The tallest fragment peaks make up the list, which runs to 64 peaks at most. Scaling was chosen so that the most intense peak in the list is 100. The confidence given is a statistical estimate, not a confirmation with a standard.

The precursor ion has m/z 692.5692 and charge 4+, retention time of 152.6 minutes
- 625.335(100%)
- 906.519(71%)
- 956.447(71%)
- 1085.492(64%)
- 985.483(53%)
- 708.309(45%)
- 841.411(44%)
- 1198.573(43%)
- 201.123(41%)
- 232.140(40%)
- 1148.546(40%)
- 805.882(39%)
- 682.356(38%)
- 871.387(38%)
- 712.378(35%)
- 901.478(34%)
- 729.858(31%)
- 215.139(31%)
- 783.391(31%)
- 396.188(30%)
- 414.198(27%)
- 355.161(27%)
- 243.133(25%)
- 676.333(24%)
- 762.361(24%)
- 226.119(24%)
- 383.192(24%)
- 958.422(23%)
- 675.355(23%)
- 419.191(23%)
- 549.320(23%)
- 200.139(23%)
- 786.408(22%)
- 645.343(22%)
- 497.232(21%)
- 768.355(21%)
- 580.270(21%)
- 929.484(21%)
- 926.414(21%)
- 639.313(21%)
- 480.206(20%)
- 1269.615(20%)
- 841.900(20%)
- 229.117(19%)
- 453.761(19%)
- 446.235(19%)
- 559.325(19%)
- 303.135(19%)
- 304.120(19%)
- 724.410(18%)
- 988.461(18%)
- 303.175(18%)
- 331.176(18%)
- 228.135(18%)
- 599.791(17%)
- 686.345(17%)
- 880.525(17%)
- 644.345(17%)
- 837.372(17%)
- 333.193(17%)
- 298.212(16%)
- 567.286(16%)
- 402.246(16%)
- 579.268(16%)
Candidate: [Carbamidomethyl]-ARFEM[Oxidation]YSQASC[Carbamidomethyl]GDDGLPHLIVDGR
Chance of being right: 0.20
Alternative assignments: ARFE[Carbamidomethyl]M[Oxidation]YSQASC[Carbamidomethyl]GDDGLPHLIVDGR (0.10); something else (0.70)
Observed mass: 2766.248 Da
Annotated peaks (top candidate): 232.140 = y2 | 383.192 = int(DGLP) | 446.235 = y4 | 453.761 = y8++ | 559.325 = y5 | 682.356 = y13++ | 708.309 = b5 | 762.361 = y14++ | 805.882 = y15++ | 841.411 = y16++ | 871.387 = b6 | 906.519 = y8 | 958.422 = b7

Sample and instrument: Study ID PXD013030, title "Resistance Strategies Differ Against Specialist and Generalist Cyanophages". Sample details: organism: Synechococcus; treatment: uninfected. Digestion enzyme: trypsin. Precursors were fragmented using HCD; instrument: Q Exactive.